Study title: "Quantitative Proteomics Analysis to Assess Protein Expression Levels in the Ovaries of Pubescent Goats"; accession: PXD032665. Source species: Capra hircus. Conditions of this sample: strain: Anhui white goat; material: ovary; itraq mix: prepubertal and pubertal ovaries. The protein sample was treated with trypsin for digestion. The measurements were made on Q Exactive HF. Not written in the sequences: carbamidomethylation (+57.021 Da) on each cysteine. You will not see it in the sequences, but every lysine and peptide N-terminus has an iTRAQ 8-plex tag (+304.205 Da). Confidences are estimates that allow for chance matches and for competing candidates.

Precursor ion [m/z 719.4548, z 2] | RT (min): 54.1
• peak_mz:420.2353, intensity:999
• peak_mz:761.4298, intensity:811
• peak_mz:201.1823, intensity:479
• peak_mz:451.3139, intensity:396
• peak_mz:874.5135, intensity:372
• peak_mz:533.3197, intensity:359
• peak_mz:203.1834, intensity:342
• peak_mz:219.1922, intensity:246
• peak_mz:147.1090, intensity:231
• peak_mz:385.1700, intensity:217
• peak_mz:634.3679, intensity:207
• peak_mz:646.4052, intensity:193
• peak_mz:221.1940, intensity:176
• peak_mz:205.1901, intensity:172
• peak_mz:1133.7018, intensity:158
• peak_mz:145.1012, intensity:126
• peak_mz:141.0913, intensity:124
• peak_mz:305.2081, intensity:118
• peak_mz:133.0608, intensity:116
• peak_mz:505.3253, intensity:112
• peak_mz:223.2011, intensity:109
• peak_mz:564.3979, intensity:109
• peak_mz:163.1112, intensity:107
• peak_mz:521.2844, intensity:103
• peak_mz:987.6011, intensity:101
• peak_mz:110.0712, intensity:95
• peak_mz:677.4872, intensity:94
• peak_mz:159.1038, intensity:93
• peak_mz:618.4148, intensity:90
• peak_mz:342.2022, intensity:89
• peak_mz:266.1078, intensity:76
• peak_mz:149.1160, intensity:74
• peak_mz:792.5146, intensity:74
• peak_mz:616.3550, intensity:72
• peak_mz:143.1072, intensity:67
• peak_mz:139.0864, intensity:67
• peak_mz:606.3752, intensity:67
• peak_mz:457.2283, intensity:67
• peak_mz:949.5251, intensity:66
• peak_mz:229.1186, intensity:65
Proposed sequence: DLLDLIK (65%); else DIIDIIK (35%)
The I/L forms fit the peaks equally well.
Marked peaks for the leading candidate: 451.3139: y1; 564.3979: y2; 677.4872: y3; 792.5146: y4; 420.2353: b1; 533.3197: b2; 646.4052: b3; 761.4298: b4; 874.5135: b5; 987.6011: b6; 505.3253: a2; 618.4148: a3; 229.1186: internal-LD; 342.2022: internal-LLD; 305.2081: tag ion